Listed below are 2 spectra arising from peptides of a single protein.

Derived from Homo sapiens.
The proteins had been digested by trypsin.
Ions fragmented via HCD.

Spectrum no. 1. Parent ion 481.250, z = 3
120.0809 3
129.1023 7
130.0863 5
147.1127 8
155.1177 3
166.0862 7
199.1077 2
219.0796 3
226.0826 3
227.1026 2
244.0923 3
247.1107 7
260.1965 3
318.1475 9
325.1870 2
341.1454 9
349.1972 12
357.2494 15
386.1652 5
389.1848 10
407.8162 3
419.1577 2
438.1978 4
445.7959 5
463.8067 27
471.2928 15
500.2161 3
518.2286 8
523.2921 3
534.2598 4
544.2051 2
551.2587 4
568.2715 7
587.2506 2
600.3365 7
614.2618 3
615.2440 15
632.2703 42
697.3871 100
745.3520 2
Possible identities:
#1 VM(ox)AAENIPENPLK 99%
Identified fragments: 129.1023 = y1-H2O, 130.0863 = y1-NH3, 147.1127 = y1, 199.1077 = int. PE-CO, 219.0796 = int. M(ox)A, 226.0826 = int. EN-H2O, 227.1026 = int. PE, 244.0923 = int. EN, 247.1107 = b2, 260.1965 = y2, 318.1475 = b3, 325.1870 = b4-CH4SO, 341.1454 = int. PEN, 349.1972 = y6(2+), 357.2494 = y3, 386.1652 = int. AAEN, 389.1848 = b4, 419.1577 = int. M(ox)AAE, 438.1978 = int. PENP, 471.2928 = y4, 500.2161 = b5-H2O, 518.2286 = b5, 568.2715 = b6-CH4SO, 600.3365 = y5, 614.2618 = b6-H2O, 615.2440 = b6-NH3, 632.2703 = b6, 697.3871 = y6, 745.3520 = b7

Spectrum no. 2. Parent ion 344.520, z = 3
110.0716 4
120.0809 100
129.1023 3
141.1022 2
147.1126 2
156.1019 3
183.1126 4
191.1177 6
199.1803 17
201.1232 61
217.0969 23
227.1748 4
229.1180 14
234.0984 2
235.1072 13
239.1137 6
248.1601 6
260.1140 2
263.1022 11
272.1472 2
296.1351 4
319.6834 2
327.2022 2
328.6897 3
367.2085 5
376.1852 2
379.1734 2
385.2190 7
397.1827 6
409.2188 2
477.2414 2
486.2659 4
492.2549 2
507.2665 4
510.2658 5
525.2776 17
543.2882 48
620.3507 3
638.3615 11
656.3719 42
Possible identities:
#1 FN(deam)ILGTHTK 90%
Identified fragments: 110.0716 = immonium H, 120.0809 = immonium F, 129.1023 = y1-H2O, 147.1126 = y1, 199.1803 = int. IL-CO, 201.1232 = int. N(deam)I-CO, 227.1748 = int. IL, 229.1180 = int. N(deam)I, 235.1072 = a2, 239.1137 = int. TH, 248.1601 = y2, 263.1022 = b2, 272.1472 = y5(2+), 296.1351 = int. GTH, 319.6834 = y6-H2O(2+), 328.6897 = y6(2+), 367.2085 = y3-H2O, 376.1852 = b3, 385.2190 = y3, 397.1827 = int. GTHT, 409.2188 = int. LGTH, 486.2659 = y4, 525.2776 = y5-H2O, 543.2882 = y5, 638.3615 = y6-H2O, 656.3719 = y6

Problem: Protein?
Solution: Signal transducer and activator of transcription 1-alpha/beta (STAT1, P42224).

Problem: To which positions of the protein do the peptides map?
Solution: FNILGTHTK (380-388), VMAAENIPENPLK (653-665).

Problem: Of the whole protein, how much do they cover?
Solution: 3% of the sequence (22 out of 750 residues).